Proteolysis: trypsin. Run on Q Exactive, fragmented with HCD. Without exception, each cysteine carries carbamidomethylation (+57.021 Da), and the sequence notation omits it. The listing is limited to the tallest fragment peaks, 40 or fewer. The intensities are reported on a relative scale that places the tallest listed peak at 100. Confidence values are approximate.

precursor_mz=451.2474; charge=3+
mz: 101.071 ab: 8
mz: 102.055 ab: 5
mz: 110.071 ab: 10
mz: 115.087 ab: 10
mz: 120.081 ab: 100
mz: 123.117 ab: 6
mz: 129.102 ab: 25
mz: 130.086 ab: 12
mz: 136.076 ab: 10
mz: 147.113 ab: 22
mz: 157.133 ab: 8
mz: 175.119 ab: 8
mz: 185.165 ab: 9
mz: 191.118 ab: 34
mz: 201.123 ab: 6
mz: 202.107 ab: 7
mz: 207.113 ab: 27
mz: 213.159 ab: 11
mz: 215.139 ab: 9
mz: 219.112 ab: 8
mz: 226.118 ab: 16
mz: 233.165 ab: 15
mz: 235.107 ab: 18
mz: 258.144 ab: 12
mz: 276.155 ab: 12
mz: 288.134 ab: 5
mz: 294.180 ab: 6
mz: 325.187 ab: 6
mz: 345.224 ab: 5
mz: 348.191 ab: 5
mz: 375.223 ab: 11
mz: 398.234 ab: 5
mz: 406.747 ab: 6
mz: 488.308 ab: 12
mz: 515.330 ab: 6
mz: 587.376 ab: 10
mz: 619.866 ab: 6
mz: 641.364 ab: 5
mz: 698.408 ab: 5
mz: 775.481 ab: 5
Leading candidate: AFSFSPQVLVEK [99%]
Modifications: none
Calculated mass: 1350.7184 Da
Error: +1.5 ppm
Matched intensity: 75%
Backbone bonds with an ion: 7 of 11
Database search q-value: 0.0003
Observed mass: 1350.720 Da
Order not fixed by the main ion series: A1-F2, S3-S5, P6-Q7
Peak assignments:
F immonium 120.081
a2 191.118
int(FS-CO) 207.113
y1-H2O 129.102
y1 147.113
int(FS) 235.107
int(PQ) 226.118
y2 276.155
y2-H2O 258.144
y4 488.308
y1-NH3 130.086
int(VL) 213.159
y3 375.223
y5 587.376
int(VL-CO) 185.165
b2 219.112
Q immonium 101.071
y7^2 406.747
int(PQV) 325.187
y6-NH3 698.408
E immonium 102.055
y7-NH3^2 398.234
b3-H2O 288.134